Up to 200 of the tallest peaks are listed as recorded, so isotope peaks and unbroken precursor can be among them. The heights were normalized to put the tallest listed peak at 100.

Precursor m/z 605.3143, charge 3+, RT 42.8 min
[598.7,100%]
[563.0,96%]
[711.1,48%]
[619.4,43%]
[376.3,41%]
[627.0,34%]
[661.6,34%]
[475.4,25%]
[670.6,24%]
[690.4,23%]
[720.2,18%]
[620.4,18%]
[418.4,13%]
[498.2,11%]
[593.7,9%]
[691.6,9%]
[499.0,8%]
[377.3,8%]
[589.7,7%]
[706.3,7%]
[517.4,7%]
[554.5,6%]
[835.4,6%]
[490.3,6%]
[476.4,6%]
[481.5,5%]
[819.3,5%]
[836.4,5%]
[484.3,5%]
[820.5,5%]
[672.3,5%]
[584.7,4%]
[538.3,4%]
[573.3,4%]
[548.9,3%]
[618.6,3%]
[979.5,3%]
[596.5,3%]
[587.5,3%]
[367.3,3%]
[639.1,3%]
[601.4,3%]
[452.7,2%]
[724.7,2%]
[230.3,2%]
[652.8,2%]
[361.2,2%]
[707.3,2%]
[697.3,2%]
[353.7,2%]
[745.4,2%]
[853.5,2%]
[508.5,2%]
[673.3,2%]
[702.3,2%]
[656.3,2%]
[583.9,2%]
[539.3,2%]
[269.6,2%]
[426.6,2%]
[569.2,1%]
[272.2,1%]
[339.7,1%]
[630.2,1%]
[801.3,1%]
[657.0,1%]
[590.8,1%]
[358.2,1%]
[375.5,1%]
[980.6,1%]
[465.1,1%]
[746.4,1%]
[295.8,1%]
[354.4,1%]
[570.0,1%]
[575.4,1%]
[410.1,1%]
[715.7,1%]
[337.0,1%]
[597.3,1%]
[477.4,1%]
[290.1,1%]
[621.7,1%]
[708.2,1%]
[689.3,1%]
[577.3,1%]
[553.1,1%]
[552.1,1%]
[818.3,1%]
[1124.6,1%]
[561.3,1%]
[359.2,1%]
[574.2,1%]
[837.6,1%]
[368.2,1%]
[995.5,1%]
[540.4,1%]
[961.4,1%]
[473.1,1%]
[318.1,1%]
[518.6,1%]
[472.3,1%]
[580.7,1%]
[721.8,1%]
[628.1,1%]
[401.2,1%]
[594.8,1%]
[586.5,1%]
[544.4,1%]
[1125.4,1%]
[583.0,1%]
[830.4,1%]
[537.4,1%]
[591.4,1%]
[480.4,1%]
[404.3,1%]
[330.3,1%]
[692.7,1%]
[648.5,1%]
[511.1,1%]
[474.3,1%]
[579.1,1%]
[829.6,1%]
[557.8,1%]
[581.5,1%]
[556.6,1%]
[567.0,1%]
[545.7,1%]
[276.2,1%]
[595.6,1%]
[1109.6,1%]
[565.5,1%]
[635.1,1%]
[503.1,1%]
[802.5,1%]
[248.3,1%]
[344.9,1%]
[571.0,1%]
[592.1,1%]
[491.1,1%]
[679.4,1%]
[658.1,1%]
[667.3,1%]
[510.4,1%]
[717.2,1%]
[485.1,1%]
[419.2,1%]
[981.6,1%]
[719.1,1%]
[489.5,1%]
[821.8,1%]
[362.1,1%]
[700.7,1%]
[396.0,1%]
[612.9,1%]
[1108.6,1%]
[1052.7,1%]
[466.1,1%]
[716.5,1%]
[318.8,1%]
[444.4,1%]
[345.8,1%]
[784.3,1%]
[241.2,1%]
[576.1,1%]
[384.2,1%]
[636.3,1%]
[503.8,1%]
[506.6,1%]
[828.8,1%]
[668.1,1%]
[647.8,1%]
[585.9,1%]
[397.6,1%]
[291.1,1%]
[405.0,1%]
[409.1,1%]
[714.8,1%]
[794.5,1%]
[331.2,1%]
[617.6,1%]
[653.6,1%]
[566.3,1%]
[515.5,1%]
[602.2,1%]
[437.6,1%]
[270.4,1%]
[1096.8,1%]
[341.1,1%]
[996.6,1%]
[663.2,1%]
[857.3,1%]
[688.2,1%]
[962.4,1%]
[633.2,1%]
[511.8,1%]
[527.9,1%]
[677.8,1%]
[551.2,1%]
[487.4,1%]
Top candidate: (tmt)-HNGPAEC(cam)EAGSVK(tmt)
Confidence: near certain, 99%
Mods: a TMT 6/10/11-plex tag on the N-terminus, carbamidomethylation on C7 and a TMT 6/10/11-plex tag on K13; Intensity explained: 63%; Cleavages seen: 10 of 12; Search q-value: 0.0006; Protein: WWE domain-containing protein (PAPYR_10033, A0ABQ8UAN2); Stretches of unproven order: N2-G3, P4-A5
Ions assigned:
mz,ion
367.3,b1
368.2,b1+i
376.3,y1
377.3,y1+i
418.4,b6^2
475.4,y2
476.4,y2+i
490.3,y7^2
498.2,b7^2
538.3,b3
539.3,b3+i
563.0,b8^2
598.7,b9^2
601.4,y4-H2O
602.2,y4-H2O+i
619.4,y4
620.4,y4+i
627.0,b10^2
670.6,b11^2
690.4,y5
691.6,y5+i
706.3,b5
707.3,b5+i
720.2,b12^2
835.4,b6
979.5,y7
980.6,y7+i

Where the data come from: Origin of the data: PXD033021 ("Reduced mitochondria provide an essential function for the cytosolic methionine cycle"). This sample is of Paratrimastix pyriformis origin. Protein digestion was performed with trypsin. How were the spectra acquired? On Orbitrap Fusion, using CID. Fragment m/z values are accurate only to about 0.5.